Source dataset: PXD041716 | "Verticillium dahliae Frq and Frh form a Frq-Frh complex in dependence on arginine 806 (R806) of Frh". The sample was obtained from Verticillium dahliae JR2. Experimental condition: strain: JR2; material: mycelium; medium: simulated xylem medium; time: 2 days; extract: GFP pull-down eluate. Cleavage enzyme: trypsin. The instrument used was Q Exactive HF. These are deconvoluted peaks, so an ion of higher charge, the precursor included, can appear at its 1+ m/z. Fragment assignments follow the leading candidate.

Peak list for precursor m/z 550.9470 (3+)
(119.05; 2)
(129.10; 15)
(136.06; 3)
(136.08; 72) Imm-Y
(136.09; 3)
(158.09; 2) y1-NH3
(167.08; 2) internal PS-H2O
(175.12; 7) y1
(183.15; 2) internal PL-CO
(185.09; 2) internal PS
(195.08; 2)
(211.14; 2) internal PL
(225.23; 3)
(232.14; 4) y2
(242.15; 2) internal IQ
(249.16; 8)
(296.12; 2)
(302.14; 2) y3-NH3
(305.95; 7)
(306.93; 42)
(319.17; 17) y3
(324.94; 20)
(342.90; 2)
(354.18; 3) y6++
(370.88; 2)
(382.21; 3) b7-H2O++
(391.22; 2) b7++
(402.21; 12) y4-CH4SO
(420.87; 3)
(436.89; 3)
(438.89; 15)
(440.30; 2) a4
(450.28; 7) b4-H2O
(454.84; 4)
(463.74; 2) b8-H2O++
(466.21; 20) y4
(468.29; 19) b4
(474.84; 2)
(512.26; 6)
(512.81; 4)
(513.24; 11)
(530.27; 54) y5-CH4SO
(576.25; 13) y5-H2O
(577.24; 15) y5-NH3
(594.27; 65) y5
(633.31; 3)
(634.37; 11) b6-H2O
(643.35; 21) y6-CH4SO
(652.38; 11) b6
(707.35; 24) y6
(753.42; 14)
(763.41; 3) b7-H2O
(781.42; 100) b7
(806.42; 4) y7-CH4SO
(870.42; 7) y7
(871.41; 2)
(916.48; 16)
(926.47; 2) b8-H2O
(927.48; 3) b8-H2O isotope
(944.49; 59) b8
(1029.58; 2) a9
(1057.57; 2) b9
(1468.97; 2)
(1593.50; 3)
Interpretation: RPLTPSEYIQM(+15.99)SGR
Confidence: very strong
Close rivals: n/a
Modified residues: oxidation on M11
Elemental formula: C70H115N21O23S
Theoretical neutral mass: 1649.8195 Da
Bond coverage: 9 of 13
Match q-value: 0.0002
Observed mass: 1649.819 Da
Cleavage: one end was not made by the enzyme
Order not shown by the fragments: R1-T4, P5-S6